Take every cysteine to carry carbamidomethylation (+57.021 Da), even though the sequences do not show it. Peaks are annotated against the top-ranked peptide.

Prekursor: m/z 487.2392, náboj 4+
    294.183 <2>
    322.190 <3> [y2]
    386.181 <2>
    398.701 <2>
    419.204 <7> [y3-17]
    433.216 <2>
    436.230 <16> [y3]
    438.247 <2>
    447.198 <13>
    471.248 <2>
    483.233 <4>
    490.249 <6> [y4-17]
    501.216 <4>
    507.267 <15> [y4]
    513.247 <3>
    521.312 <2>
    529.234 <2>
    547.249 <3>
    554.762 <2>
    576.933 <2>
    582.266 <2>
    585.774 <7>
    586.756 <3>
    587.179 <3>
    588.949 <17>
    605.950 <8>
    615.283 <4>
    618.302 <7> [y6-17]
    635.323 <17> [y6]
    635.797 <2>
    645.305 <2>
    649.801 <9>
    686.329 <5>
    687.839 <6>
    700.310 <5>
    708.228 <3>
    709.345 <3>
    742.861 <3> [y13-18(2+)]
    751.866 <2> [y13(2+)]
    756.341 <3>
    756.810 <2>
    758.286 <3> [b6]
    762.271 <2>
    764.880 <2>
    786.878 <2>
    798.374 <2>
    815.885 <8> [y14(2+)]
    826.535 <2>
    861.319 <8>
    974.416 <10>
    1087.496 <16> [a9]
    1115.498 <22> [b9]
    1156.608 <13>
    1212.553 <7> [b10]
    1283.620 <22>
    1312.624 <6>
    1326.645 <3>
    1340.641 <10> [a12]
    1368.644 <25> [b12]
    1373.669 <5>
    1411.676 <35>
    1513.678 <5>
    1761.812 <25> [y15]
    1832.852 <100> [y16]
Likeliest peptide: LAMQEFMILPVGAANFR with a calcium ion in place of two protons (+37.947 Da); the site is not settled
Posterior probability: 90%
Next best: -
Protein match: Alpha-enolase (ENO1, P06733); Protein positions: 163-179; Species: Homo sapiens; Neutral mass: 1944.928 Da

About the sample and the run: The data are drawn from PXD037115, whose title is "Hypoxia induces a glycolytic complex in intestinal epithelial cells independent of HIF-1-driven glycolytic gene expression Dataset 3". Material from Homo sapiens was analysed. The sample: strain: Caco-2; material: cells. Cleavage enzyme: trypsin. The data come from Q Exactive. Fragment m/z values are singly charged equivalents where a charge could be assigned, and as recorded otherwise.